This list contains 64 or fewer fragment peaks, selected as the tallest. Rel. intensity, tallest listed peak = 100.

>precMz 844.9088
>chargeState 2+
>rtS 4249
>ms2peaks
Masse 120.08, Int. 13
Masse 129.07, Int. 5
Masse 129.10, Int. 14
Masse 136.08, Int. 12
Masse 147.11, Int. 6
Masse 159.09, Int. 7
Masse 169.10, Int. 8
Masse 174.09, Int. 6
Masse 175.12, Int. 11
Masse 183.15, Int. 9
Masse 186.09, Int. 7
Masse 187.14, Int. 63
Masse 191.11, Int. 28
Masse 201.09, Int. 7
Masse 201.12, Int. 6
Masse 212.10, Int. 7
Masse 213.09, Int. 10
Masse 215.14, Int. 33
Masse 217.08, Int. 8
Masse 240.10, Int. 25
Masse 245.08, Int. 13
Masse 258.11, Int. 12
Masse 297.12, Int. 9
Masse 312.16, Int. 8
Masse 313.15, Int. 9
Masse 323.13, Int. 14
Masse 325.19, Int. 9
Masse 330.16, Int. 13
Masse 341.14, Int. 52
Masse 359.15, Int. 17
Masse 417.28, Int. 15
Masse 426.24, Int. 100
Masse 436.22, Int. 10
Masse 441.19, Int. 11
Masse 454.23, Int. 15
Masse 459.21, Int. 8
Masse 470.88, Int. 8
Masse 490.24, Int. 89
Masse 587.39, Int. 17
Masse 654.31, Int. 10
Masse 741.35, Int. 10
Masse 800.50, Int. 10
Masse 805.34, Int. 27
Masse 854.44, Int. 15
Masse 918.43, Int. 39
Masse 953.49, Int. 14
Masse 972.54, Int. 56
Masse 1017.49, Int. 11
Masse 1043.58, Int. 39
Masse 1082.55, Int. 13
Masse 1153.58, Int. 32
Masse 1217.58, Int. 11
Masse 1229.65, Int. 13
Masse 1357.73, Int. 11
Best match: EQTIAEVLEADPAM[+15.9949]R, probability 99%
Precursor mass error: -3.3 ppm
Backbone bonds with an ion: 8 of 14
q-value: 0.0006
Protein match: ATP synthase subunit d, mitochondrial (PANT1444_LOCUS17895, A0A7S0HXQ8)
Neutral mass: 1687.803 Da
Residues whose order the peaks leave open: E1-Q2, A5-E6, E9-D11, P12-M14
Marked peaks: 175.12: y1, 240.10: b2-18, 258.11: b2, 341.14: b3-18, 359.15: b3, 426.24: y4-64, 454.23: b4-18, 490.24: y4, 654.31: b6-18, 741.35: y7-64, 805.34: y7, 854.44: y8-64, 918.43: y8, 953.49: y9-64, 1017.49: y9, 1153.58: y11-64, 1217.58: y11

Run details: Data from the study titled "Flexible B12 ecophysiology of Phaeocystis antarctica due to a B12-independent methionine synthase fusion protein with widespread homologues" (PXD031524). Taxonomy: Phaeocystis antarctica. Proteolysis: trypsin. Instrument: Q Exactive.